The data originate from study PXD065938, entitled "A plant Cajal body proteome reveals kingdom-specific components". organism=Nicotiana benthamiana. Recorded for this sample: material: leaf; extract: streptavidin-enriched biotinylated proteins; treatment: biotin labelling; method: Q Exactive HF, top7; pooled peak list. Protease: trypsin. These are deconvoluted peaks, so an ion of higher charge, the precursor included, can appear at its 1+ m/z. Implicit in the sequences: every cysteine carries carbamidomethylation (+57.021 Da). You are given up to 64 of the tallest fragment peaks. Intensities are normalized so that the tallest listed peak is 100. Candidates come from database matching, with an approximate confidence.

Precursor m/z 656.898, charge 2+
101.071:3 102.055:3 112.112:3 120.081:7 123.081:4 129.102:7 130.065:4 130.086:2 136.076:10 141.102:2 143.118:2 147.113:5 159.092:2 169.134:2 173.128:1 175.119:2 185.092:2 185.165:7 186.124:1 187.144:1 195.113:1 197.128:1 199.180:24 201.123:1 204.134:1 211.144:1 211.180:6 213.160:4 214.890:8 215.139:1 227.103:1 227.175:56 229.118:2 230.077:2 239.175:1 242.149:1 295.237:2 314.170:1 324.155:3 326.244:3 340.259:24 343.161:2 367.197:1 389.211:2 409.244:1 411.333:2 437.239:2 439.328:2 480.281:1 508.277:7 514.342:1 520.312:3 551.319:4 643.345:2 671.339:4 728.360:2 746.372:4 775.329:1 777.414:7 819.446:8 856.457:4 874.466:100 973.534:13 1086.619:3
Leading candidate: LLIVPPELAYGK
Certainty: secure, 99%
Calculated monoisotopic mass: 1311.7802 Da
Cleavages seen: 8 of 11
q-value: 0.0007
Stretches of unproven order: P6-E7, L8-A9
Explained peaks: {"147.113": "y1", "204.134": "y2", "367.197": "y3", "551.319": "y5", "777.414": "y7", "389.211": "y7^2", "874.466": "y8", "973.534": "y9", "1086.619": "y10", "227.175": "b2", "340.259": "b3", "439.328": "b4", "129.102": "y1-H2O", "130.086": "y1-NH3", "186.124": "y2-H2O", "856.457": "y8-H2O", "199.180": "a2", "411.333": "a4", "169.134": "internal-VP-CO", "185.165": "internal-IV-CO", "195.113": "internal-PP", "197.128": "internal-VP", "213.160": "internal-IV", "227.103": "internal-PE", "314.170": "internal-ELA", "324.155": "internal-PPE", "326.244": "internal-LIV", "437.239": "internal-PPEL", "508.277": "internal-PPELA", "671.339": "internal-PPELAY", "102.055": "imm E", "136.076": "imm Y"}